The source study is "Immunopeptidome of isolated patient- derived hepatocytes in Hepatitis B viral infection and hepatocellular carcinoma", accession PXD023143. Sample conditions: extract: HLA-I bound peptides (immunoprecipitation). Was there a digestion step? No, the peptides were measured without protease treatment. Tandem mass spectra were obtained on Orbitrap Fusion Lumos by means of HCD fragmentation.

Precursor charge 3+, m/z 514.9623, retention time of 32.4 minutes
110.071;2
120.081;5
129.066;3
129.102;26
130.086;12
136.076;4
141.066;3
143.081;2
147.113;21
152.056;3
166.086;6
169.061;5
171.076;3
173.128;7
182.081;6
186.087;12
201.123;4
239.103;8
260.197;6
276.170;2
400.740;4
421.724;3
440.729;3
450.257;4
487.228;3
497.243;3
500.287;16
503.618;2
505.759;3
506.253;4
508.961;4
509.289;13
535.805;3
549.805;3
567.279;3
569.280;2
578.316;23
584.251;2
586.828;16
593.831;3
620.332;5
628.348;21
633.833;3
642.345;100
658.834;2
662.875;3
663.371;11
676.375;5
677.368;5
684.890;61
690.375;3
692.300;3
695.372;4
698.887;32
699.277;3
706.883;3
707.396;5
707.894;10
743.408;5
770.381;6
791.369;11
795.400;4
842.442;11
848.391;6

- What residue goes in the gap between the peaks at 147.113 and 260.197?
  It works out to 113.084, which fits leucine or isoleucine (L/I) (residue mass 113.084).

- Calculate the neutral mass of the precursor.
  The value is 1541.865 Da, the product of (m/z − 1.00728) and 3.

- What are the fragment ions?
  y1 +K = 147.113 | y2 +I = 260.197 | y7^2+ = 400.740 | y11^2+ = 593.831 | b2 +TV = 201.123 | b7 = 743.408 | b8^2+ +R = 450.257 | b10^2+ +QA = 549.805 | b11^2+ +G = 578.316 | b12^2+ +Q = 642.345 | b13^2+ +I = 698.887 | y1-H2O = 129.102 | y1-NH3 = 130.086 | y12-H2O^2+ = 662.875 | y12-NH3^2+ = 663.371 | b12-NH3^2+ = 633.833 | b13-NH3^2+ = 690.375 | a2 = 173.128 | p-H2O^3+ = 508.961 | p-NH3^3+ = 509.289 | int AG = 129.066

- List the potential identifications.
  1. TVRGSLERQAGQIK (firm)
Likely interfering peptide: GQFKKSDAF, charge 2, m/z 514.26; its peaks: y1 = 166.086 | b2 = 186.087 | y5 = 567.279 | b6 = 676.375 | y6 = 695.372 | y7 = 842.442